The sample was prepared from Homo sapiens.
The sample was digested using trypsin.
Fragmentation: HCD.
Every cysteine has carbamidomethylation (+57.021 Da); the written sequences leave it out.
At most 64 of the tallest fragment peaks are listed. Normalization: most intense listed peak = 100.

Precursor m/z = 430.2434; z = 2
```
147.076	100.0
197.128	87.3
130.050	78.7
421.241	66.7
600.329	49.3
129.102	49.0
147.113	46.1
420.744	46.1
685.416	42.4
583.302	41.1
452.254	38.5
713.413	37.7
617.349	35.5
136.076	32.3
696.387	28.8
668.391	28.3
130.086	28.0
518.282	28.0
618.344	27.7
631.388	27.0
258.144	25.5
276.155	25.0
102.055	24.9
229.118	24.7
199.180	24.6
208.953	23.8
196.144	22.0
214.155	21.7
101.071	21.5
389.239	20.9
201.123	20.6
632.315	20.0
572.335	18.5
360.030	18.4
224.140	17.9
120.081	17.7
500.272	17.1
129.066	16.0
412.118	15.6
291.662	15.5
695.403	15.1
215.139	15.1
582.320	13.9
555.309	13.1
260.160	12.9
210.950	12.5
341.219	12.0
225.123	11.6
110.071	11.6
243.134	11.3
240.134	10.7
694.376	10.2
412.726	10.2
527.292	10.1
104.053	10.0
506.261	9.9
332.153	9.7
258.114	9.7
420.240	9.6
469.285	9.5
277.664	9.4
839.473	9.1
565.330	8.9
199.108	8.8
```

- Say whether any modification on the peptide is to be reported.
  No, none to report.

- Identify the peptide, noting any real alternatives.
  QIRAMLQ (confidence 0.99)

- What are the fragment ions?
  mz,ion
147.076,y1
130.050,y1-NH3
421.241,p-H2O^2
600.329,b5
685.416,a6
583.302,b5-NH3
713.413,b6
696.387,b6-NH3
618.344,y5
214.155,a2
101.071,a1
572.335,a5
224.140,b2-H2O
129.066,y1-H2O
291.662,b5-H2O^2
695.403,b6-H2O
582.320,b5-H2O
260.160,y2
225.123,b2-NH3
243.134,y2-NH3
104.053,M immonium
469.285,b4

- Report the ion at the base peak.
  It is y1 at m/z 147.076: the last residue (Q), charge 1+.

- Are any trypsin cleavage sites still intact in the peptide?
  The count is 1, after R3.

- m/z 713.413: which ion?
  The peak at m/z 713.413 comes from b6, that is, the first 6 residues (QIRAML), charge 1+.

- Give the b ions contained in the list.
  b4, b5 and b6.